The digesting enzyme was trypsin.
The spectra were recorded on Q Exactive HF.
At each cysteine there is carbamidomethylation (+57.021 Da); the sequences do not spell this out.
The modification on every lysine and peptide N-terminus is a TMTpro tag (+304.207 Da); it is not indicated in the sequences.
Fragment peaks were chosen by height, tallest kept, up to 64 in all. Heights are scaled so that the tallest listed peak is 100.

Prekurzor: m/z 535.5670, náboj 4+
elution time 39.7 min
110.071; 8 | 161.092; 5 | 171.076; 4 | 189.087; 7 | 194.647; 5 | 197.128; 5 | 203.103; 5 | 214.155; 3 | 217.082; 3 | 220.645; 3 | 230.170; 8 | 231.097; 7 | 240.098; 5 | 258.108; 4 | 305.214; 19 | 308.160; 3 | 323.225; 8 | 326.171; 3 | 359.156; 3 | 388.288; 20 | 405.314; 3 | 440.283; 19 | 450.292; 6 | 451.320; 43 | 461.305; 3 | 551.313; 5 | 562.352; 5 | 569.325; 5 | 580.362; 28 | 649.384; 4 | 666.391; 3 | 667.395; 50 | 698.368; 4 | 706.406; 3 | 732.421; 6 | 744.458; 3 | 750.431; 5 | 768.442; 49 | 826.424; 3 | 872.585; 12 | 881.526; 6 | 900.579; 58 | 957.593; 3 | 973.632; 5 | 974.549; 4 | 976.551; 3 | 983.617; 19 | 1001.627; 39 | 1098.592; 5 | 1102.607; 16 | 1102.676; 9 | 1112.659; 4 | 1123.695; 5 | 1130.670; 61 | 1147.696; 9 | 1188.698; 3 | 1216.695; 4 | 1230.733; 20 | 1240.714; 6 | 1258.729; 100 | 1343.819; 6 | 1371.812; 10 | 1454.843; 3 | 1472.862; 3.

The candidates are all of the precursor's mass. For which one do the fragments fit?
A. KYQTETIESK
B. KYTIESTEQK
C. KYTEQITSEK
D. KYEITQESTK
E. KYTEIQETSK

C (KYTEQITSEK).

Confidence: 99%
Peak labels: 451.320 y1 +K | 580.362 y2 +E | 667.395 y3 +S | 768.442 y4 +T | 881.526 y5 +I | 900.579 b2 +KY | 1001.627 b3 +T | 1130.670 b4 +E | 1258.729 b5 +Q | 1371.812 b6 +I | 1472.862 b7 +T | 562.352 y2-18 | 649.384 y3-18 | 750.431 y4-18 | 983.617 b3-18 | 1112.659 b4-18 | 1240.714 b5-18 | 1454.843 b7-18 | 872.585 a2 | 973.632 a3 | 1102.676 a4 | 1230.733 a5 | 1343.819 a6 | 161.092 internal-TS-28 | 171.076 internal-TS-18 | 189.087 internal-TS | 203.103 internal-TE-28 | 217.082 internal-SE | 231.097 internal-TE | 240.098 internal-EQ-18 | 258.108 internal-EQ | 359.156 internal-TEQ | 305.214 intact tag